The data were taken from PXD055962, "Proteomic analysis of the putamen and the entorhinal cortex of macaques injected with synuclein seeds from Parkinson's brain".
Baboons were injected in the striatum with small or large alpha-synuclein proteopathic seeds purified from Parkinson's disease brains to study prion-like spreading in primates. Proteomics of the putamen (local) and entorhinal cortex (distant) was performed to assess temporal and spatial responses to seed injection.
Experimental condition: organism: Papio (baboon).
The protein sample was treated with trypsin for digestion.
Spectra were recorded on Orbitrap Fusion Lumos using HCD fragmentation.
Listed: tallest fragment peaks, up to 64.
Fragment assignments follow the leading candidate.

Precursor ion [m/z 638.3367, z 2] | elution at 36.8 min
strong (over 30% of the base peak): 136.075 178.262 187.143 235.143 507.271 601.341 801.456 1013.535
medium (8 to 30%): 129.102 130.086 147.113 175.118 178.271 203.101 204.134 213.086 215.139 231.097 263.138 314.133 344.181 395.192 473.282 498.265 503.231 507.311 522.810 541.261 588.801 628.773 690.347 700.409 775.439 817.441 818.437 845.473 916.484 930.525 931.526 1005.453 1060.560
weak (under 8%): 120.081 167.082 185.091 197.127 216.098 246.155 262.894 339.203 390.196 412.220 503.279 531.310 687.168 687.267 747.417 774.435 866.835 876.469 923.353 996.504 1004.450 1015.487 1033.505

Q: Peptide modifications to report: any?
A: The answer is no.

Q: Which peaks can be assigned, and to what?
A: 175.118 [y1 +R]; 473.282 [y4 +GQL]; 601.341 [y5 +Q]; 700.409 [y6 +V]; 801.456 [y7 +T]; 916.484 [y8 +D]; 1013.535 [y9 +P]; 507.271 [y9++]; 588.801 [y10++ +Y]; 263.138 [b2 +VY]; 996.504 [y9-NH3]; 498.265 [y9-H2O++]; 235.143 [a2]; 185.091 [internal PD-CO]; 213.086 [internal PD]; 314.133 [internal PDT]; 541.261 [internal PDTVQ]; 136.075 [Y immonium]

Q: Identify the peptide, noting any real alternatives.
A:
1) VYPDTVQGQLR (99%)

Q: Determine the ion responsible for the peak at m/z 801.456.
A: The m/z 801.456 peak is y7, meaning the last 7 residues (TVQGQLR), charge 1+.

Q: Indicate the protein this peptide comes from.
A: Neurofascin (NFASC, A0A2I3N0V9, Papio anubis), residues 845 to 855.

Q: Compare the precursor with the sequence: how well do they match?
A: Theory gives m/z 638.3382; the error is then -2.4 ppm.

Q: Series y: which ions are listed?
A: y1, y4, y5, y6, y7, y8, y9 and y10.